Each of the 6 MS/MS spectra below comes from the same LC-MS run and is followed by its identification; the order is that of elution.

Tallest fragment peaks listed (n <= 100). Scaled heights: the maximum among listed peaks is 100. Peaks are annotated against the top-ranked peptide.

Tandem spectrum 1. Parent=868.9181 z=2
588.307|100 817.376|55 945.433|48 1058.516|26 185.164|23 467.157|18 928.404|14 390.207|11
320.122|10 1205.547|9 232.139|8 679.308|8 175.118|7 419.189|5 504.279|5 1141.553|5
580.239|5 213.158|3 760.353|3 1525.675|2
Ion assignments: 175.118 -> y1 +R; 232.139 -> y2 +G; 390.207 -> y4 +GT; 588.307 -> y6 +PT; 760.353 -> y8 +GD; 817.376 -> y9 +G; 945.433 -> y10 +Q; 1058.516 -> y11 +I; 1205.547 -> y12 +M(+15.99); 213.158 -> b2 +VI; 679.308 -> b6; 928.404 -> y10-NH3; 1141.553 -> y12-CH4SO; 185.164 -> a2; 320.122 -> internal DGF; 467.157 -> internal DGFM(+15.99)
Proposed peptides:
1. VIDGFM(+15.99)IQGGDPTGTGR: 99%
Precursor neutral mass: 1735.822 Da

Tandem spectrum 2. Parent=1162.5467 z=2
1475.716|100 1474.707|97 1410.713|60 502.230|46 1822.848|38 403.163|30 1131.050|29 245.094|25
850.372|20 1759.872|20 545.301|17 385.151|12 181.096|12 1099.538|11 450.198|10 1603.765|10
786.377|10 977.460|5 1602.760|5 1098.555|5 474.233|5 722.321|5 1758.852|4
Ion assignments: 545.301 -> y4; 977.460 -> y8; 1474.707 -> y13; 1602.760 -> y14 +Q; 1822.848 -> y16 +GY; 245.094 -> b2 +M(+15.99)P; 403.163 -> b4 +SA; 502.230 -> b5 +V; 722.321 -> b7 +GY; 850.372 -> b8 +Q; 1410.713 -> y13-CH4SO; 1758.852 -> y16-CH4SO; 181.096 -> b2-CH4SO; 385.151 -> b4-H2O; 786.377 -> b8-CH4SO; 474.233 -> a5; 1475.716 -> y13 13C
Proposed peptides:
1. M(+15.99)PSAVGYQPTLADEM(+15.99)GVLQER: 90%
Precursor neutral mass: 2323.079 Da

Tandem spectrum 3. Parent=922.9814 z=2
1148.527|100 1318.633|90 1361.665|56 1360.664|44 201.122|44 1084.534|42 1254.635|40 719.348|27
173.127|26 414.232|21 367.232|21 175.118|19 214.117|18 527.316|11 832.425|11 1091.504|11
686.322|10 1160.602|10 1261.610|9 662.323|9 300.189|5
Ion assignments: 175.118 -> y1 +R; 662.323 -> y6; 719.348 -> y7 +G; 832.425 -> y8 +L; 1091.504 -> y11 +GSD; 1148.527 -> y12 +G; 1261.610 -> y13 +I; 1318.633 -> y14 +G; 201.122 -> b2 +TV; 300.189 -> b3 +V; 414.232 -> b4 +N; 527.316 -> b5 +I; 1084.534 -> y12-CH4SO; 1254.635 -> y14-CH4SO; 173.127 -> a2; 214.117 -> internal VN
Proposed peptides:
1. TVVNIGIGGSDLGPAM(+15.99)ATR: 99%
Precursor neutral mass: 1843.948 Da

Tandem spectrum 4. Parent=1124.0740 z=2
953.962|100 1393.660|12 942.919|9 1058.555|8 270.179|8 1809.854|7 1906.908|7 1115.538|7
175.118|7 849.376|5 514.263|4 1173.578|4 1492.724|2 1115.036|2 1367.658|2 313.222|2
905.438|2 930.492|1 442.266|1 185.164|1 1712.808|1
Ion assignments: 175.118 -> y1 +R; 930.492 -> y9; 1058.555 -> y10 +Q; 1173.578 -> y11 +D; 1393.660 -> y13 +GY; 1492.724 -> y14 +V; 1712.808 -> y16 +GY; 1809.854 -> y17 +P; 905.438 -> y17++; 1906.908 -> y18 +P; 953.962 -> y18++; 270.179 -> b3 +LVG; 185.164 -> a2; 514.263 -> internal PPGYV
Proposed peptides:
1. LVGAPPGYVGYDQGGQLTEAVR: 90%
Precursor neutral mass: 2246.133 Da

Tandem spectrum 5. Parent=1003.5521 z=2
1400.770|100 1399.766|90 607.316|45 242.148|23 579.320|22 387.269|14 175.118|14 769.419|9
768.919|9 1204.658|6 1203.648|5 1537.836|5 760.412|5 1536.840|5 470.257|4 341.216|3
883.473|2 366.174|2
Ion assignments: 175.118 -> y1 +R; 387.269 -> y3 +LV; 1203.648 -> y11; 1399.766 -> y13 +PV; 1536.840 -> y14 +H; 768.919 -> y14++; 242.148 -> b2 +LQ; 341.216 -> b3 +V; 470.257 -> b4 +E; 607.316 -> b5 +H; 579.320 -> a5; 366.174 -> internal VEH; 769.419 -> y14++ 13C; 1204.658 -> y11 13C; 1400.770 -> y13 13C; 1537.836 -> y14 13C
Proposed peptides:
1. LQVEHPVTEVTTGLDLVR: 90%
Precursor neutral mass: 2005.090 Da

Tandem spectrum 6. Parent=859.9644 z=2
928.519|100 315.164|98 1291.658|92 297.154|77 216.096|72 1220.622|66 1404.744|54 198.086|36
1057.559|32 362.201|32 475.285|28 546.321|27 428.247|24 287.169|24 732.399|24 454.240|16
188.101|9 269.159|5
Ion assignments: 362.201 -> y4; 475.285 -> y5 +I; 546.321 -> y6 +A; 732.399 -> y7 +W; 928.519 -> y9 +PV; 1057.559 -> y10 +E; 1220.622 -> y11 +Y; 1291.658 -> y12 +A; 1404.744 -> y13 +I; 216.096 -> b2 +NT; 315.164 -> b3 +V; 428.247 -> b4 +I; 198.086 -> b2-H2O; 297.154 -> b3-H2O; 188.101 -> a2; 287.169 -> a3; 454.240 -> internal PVWA
Proposed peptides:
1. NTVIAYEPVWAIGTGK: 99%
Precursor neutral mass: 1717.914 Da

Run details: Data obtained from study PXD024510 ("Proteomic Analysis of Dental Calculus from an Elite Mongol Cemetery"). Experimental condition: organism: Homo sapiens; material: dental calculus (archaeological); extract: SP3 protein extraction, trypsin digest. Protease: trypsin. The peptides were measured on Q Exactive.